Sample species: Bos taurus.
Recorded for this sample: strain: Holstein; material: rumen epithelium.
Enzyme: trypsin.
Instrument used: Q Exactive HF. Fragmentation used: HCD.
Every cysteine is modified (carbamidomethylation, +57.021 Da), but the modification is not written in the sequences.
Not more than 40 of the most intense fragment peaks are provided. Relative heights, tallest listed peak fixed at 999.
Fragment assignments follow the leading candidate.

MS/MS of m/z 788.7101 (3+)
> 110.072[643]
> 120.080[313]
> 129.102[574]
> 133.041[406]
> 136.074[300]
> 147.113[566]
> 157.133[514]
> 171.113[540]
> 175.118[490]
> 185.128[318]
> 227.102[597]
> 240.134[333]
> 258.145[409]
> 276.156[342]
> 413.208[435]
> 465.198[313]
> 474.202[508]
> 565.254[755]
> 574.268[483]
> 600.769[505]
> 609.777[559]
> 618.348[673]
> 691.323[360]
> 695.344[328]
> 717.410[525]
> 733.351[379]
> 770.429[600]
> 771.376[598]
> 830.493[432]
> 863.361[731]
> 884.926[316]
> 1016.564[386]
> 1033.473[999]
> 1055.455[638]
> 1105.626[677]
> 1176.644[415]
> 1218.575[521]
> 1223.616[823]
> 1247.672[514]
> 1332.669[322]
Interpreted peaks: 110.072 is imm H | 120.080 is imm F | 129.102 is y1-18 | 133.041 is imm C(cam) | 147.113 is y1 | 157.133 is a2 | 171.113 is internal-IG | 185.128 is b2 | 258.145 is y2-18 | 276.156 is y2 | 413.208 is y3 | 465.198 is b8-18^2 | 474.202 is b8^2 | 565.254 is b10-18^2 | 574.268 is b10^2 | 600.769 is b11-18^2 | 609.777 is b11^2 | 691.323 is y5 | 771.376 is b15-17^2 | 863.361 is y7 | 884.926 is y16^2 | 1033.473 is y9 | 1218.575 is b11
Best match: ALCNHEVTVTAIGIGDMFHEK with a sodium ion in place of a proton (+21.982 Da) (unlocalised) (high)
Organism: Bos taurus